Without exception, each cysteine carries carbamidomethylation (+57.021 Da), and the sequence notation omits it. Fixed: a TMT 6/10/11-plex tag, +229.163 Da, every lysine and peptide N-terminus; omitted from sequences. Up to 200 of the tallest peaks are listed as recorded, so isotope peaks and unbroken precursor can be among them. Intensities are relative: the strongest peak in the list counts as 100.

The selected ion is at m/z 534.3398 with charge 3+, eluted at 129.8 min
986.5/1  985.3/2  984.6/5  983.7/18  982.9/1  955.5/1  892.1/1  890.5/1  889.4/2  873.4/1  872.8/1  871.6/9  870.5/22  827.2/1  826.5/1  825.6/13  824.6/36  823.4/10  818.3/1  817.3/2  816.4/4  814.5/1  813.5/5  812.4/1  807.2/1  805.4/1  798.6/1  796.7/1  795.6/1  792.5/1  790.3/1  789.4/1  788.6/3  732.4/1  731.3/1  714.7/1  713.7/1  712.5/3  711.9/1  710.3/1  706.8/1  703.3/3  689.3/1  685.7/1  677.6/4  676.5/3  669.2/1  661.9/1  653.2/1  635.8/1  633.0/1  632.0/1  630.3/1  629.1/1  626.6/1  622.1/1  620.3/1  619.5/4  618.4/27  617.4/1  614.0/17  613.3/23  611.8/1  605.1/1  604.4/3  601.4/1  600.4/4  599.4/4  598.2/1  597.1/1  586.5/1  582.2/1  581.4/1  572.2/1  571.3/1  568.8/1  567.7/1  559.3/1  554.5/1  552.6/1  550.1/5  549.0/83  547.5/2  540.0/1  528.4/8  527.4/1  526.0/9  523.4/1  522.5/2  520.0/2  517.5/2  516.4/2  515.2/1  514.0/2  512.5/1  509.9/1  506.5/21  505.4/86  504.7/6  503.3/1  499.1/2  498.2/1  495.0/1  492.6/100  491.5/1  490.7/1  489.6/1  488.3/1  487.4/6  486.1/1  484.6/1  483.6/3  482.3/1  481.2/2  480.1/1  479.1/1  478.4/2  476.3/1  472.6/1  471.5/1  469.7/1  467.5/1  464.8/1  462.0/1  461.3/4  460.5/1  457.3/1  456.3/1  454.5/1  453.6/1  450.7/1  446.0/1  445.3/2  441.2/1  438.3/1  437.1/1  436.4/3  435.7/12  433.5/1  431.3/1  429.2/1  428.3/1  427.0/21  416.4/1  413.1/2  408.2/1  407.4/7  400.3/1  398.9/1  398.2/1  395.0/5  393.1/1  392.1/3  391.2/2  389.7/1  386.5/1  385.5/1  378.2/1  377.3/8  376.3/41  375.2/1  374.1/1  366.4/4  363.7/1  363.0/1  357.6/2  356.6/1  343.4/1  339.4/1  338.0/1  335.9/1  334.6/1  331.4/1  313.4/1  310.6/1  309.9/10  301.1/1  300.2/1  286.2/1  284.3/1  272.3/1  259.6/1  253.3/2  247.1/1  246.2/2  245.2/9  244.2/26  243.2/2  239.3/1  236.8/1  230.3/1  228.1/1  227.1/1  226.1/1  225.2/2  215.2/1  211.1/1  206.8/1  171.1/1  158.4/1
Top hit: IQQLTGLLEK (high, 99%)
Elemental formula: C67[13C]8H131N15[15N]2O20 | Mass error: +0.6 ppm | Intensity explained: 67% | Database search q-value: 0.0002 | Protein: Cilia- and flagella-associated protein 57 (PAPYR_4315, A0ABQ8UQG6) | Organism: Paratrimastix pyriformis | Observed mass: 1599.998 Da
Ions assigned: y1 at 376.3 | y2 at 505.4 | y2^2 at 253.3 | y3 at 618.4 | y3^2 at 309.9 | y4^2 at 366.4 | y5 at 788.6 | y5^2 at 395.0 | y6^2 at 445.3 | b3 at 599.4 | b4 at 712.5 | b5 at 813.5 | b5^2 at 407.4 | b6 at 870.5 | b6^2 at 435.7 | b7 at 983.7 | b7^2 at 492.6 | b8^2 at 549.0 | b9^2 at 613.3 | y2-H2O at 487.4 | y3-H2O at 600.4 | b6-H2O^2 at 427.0 | b9-H2O^2 at 604.4 | p-H2O^3 at 528.4 | y1+i at 377.3 | y2-H2O+i at 488.3 | y2+i at 506.5 | y3-H2O+i at 601.4 | y3+i at 619.5 | b4+i at 713.7 | y5+i at 789.4 | b5+i at 814.5 | b6+i at 871.6 | b7+i at 984.6

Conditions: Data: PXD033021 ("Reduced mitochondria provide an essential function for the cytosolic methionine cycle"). The sample was taken from Paratrimastix pyriformis. Recorded for this sample: material: cells; tmt channels: differential centrifugation subcellular fractions (LOPIT). Digestion: trypsin. The peptide ions were fragmented by CID; the mass spectrometer was Orbitrap Fusion. Fragments were measured at unit resolution, so match them within 0.5 m/z.